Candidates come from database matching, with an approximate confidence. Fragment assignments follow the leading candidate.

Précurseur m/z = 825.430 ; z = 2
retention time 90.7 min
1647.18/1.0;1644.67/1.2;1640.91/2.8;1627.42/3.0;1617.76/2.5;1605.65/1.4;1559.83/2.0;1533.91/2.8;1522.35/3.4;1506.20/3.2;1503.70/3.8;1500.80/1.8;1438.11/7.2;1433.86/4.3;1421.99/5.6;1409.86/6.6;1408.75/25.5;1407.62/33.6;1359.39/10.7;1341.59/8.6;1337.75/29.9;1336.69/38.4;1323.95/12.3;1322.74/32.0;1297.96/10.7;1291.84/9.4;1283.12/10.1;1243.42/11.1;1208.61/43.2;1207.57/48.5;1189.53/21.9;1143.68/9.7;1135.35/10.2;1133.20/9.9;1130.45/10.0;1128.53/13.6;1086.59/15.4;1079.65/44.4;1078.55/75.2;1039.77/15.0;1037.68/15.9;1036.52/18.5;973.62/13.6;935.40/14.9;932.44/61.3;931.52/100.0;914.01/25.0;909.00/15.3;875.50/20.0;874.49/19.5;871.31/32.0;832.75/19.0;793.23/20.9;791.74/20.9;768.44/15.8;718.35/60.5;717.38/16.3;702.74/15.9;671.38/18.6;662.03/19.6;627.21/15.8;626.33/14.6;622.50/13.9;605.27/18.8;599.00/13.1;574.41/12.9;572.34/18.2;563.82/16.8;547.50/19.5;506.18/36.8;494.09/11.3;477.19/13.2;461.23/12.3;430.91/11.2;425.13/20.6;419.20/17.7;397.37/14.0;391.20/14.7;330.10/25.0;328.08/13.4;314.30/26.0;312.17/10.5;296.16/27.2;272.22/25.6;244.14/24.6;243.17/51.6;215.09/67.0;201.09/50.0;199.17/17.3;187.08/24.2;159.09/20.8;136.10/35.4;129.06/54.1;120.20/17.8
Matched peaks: 120.20 -> imm. F, 215.09 -> a2+, 243.17 -> b2+, 272.22 -> y2+, 296.16 -> b3-H2O+, 314.30 -> b3+, 419.20 -> y3+, 425.13 -> b4-H2O+, 506.18 -> y4+, 572.34 -> b5+, 605.27 -> y5+, 718.35 -> y6+, 874.49 -> y8+, 931.52 -> y9+, 1078.55 -> y10+, 1079.65 -> y10+ 13C, 1189.53 -> y11-H2O+, 1207.57 -> y11+, 1208.61 -> y11+ 13C, 1336.69 -> y12+, 1337.75 -> y12+ 13C, 1407.62 -> y13+, 1408.75 -> y13+ 13C, 1503.70 -> y14-NH3+
Best candidate: EIAEEFGGVIVSFPR (prob. 99%)
PTMs: none; Calculated monoisotopic mass: 1648.8461 Da; Matched intensity: 45%; Bond coverage: 11 of 14; Protein: Vigilin (hdlbp.L, A0A1L8GAR0); Residues: 824-838; Measured neutral mass: 1648.845 Da

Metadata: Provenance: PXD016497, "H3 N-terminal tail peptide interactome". Sample from Xenopus laevis. Conditions of this sample: material: egg extract; extract: biotinylated H3.3 N-terminal tail peptide pull-down, streptavidin beads. The digest was prepared with trypsin. The mass spectrometer used was Orbitrap Fusion, with HCD as the fragmentation method. Fragment masses are of low resolution, good to about 0.5 m/z.